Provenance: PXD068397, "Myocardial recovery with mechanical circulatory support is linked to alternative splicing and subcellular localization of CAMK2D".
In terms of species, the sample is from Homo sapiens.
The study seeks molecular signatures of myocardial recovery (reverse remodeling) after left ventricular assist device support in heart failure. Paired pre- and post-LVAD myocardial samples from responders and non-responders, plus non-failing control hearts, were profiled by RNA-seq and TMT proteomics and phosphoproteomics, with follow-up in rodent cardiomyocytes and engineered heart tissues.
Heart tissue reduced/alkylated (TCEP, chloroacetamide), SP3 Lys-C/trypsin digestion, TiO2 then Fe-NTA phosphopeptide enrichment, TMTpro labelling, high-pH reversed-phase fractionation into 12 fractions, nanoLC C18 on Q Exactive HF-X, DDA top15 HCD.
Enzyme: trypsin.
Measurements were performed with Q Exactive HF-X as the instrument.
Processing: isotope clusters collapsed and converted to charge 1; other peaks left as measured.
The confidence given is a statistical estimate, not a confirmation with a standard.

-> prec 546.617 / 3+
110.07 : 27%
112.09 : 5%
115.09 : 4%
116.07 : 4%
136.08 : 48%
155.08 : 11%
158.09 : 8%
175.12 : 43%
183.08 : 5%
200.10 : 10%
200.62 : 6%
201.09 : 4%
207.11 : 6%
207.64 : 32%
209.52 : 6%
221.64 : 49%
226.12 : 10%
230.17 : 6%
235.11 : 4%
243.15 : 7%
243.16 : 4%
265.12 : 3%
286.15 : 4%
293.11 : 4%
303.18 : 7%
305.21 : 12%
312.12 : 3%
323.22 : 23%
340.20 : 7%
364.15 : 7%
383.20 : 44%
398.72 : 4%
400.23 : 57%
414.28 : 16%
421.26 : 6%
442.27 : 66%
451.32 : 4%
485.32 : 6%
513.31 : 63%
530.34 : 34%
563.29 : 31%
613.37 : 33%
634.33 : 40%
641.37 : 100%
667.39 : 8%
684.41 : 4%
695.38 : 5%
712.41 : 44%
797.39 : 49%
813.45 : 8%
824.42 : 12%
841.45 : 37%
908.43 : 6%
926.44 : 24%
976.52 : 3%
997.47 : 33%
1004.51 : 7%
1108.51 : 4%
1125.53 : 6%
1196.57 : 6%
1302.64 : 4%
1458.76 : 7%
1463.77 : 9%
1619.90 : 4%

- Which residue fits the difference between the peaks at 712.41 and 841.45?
  The spacing comes out at 129.04. That corresponds to glutamine (Q) with deamidation, residue mass 129.04.

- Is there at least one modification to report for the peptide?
  Yes, the following: a TMTpro tag on the N-terminus and deamidation on Q5.

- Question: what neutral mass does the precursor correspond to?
  With 1.00728 as the proton mass, (m/z − 1.00728) × 3 = 1636.829 Da.

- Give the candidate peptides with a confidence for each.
  #1 [TMTpro]-HAQAQ[Deamidated]YAYPGAR | confident, 99%

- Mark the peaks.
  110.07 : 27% immonium H
112.09 : 5% immonium R-NH3
115.09 : 4% none
116.07 : 4% none
136.08 : 48% immonium Y
155.08 : 11% int(PG)
158.09 : 8% y1-NH3
175.12 : 43% y1
183.08 : 5% none
200.10 : 10% int(AQ)
200.62 : 6% y4++
201.09 : 4% int(AQ[Deamidated])
207.11 : 6% int(YA-CO)
207.64 : 32% none
209.52 : 6% none
221.64 : 49% b1++
226.12 : 10% int(PGA)
230.17 : 6% none
235.11 : 4% int(YA)
243.15 : 7% none
243.16 : 4% none
265.12 : 3% int(Q[Deamidated]Y-CO)
286.15 : 4% y3-NH3
293.11 : 4% int(Q[Deamidated]Y)
303.18 : 7% y3
305.21 : 12% cleaved tag
312.12 : 3% none
323.22 : 23% none
340.20 : 7% none
364.15 : 7% int(AQ[Deamidated]Y)
383.20 : 44% y4-NH3
398.72 : 4% none
400.23 : 57% y4
414.28 : 16% a1
421.26 : 6% none
442.27 : 66% b1
451.32 : 4% none
485.32 : 6% a2
513.31 : 63% b2
530.34 : 34% none
563.29 : 31% y5
613.37 : 33% a3
634.33 : 40% y6
641.37 : 100% b3
667.39 : 8% none
684.41 : 4% a4
695.38 : 5% b4-NH3
712.41 : 44% b4
797.39 : 49% y7
813.45 : 8% a5
824.42 : 12% b5-NH3
841.45 : 37% b5
908.43 : 6% none
926.44 : 24% y8
976.52 : 3% a6
997.47 : 33% y9
1004.51 : 7% b6
1108.51 : 4% y10-NH3
1125.53 : 6% y10
1196.57 : 6% y11
1302.64 : 4% none
1458.76 : 7% none
1463.77 : 9% none
1619.90 : 4% none

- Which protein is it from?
  Nidogen-2 (NID2, Q14112), residues 946 to 957.

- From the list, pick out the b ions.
  b1, b2, b3, b4, b5 and b6.

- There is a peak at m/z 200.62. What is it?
  The peak at m/z 200.62 is y4++: the last 4 residues (PGAR), charge 2+.

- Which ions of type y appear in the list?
  y1, y3, y4, y5, y6, y7, y8, y9, y10 and y11.